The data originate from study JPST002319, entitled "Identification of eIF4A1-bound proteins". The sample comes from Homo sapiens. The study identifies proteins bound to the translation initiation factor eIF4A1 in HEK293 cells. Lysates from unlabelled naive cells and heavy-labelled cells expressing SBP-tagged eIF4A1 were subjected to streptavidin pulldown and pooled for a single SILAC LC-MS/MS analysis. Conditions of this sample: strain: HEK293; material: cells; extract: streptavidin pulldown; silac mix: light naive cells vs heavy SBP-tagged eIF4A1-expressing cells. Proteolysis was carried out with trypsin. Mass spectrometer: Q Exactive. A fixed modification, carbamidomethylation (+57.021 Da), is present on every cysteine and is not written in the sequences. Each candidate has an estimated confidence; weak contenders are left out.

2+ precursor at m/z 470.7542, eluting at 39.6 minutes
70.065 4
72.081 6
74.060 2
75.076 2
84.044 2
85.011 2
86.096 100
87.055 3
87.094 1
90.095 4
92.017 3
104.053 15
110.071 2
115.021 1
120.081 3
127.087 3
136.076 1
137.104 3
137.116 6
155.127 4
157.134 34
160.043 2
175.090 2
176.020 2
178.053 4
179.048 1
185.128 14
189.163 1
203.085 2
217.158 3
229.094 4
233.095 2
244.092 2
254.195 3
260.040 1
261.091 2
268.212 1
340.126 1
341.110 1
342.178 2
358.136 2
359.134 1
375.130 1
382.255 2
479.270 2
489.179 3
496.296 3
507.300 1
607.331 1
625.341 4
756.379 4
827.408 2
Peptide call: LAMENNIK[Label:13C(6)15N(2)] (prob. 99%)
Modifications: a heavy SILAC label on K8
Monoisotopic mass: 939.4939 Da
Precursor error: -0.1 ppm
Matched intensity: 79%
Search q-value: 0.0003
Protein: Lipoamide acyltransferase component of branched-chain alpha-keto acid dehydrogenase complex, mitochondrial (DBT, P11182)
Residues: 180-187
Neutral mass: 939.494 Da
Labelled peaks:
mz,ion
86.10,L/I immonium
157.13,a2
104.05,M immonium
185.13,b2
137.12,y1-H2O
155.13,y1
756.38,y6
625.34,y5
229.09,int NN
496.30,y4
489.18,int MENN
87.06,N immonium
358.14,int ENN
84.04,E-H2O immonium
261.09,int ME
175.09,int AM-CO
382.26,y3
342.18,int NNI
233.10,int ME-CO
827.41,y7
479.27,y4-NH3
203.09,int AM
244.09,int EN
268.21,y2
340.13,int ENN-H2O
607.33,y5-H2O